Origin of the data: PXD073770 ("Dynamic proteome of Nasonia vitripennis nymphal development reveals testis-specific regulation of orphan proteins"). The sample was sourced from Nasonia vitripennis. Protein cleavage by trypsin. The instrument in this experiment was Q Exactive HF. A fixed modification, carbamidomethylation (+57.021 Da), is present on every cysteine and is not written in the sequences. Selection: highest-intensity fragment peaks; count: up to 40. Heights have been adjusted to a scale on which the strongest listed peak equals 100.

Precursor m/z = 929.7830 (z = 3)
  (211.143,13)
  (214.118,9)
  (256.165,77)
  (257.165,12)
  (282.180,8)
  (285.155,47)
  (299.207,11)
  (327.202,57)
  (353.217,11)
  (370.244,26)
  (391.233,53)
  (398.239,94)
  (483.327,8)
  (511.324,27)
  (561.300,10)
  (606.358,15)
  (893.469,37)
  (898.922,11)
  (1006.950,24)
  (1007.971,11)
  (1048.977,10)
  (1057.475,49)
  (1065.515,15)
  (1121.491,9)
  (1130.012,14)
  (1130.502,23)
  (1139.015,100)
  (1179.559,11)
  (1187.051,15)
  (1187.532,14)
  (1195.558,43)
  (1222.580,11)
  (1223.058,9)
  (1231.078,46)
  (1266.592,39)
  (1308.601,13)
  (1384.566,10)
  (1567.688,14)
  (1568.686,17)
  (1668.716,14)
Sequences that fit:
1. AAIAAIYTSEKTGSDENGDGTESKPFK, probability 99%
Elemental formula: C119H187N31O46 | Mass error: +0.9 ppm | Intensity explained: 83% | Bond coverage: 15 of 26 | Protein: Asparagine--tRNA ligase, cytoplasmic (100117945, A0A7M7Q0Y8) | Protein positions: 8-34 | Residues whose order the peaks leave open: A1-I3, S9-E10, G13-D15, G18-D19, G20-E22, S23-K24, P25-K27
Marked peaks:
391.233	y3
606.358	y5
893.469	y8
1065.515	y10
1179.559	y11
1308.601	y12
1567.688	y15
1668.716	y16
898.922	y17 2+
1006.950	y19 2+
1057.475	y20 2+
1139.015	y21 2+
1195.558	y22 2+
1231.078	y23 2+
1266.592	y24 2+
256.165	b3
327.202	b4
398.239	b5
511.324	b6
1048.977	y20-NH3 2+
1130.012	y21-H2O 2+
1130.502	y21-NH3 2+
1187.051	y22-NH3 2+
299.207	a4
370.244	a5
483.327	a6
1568.686	y15 isotope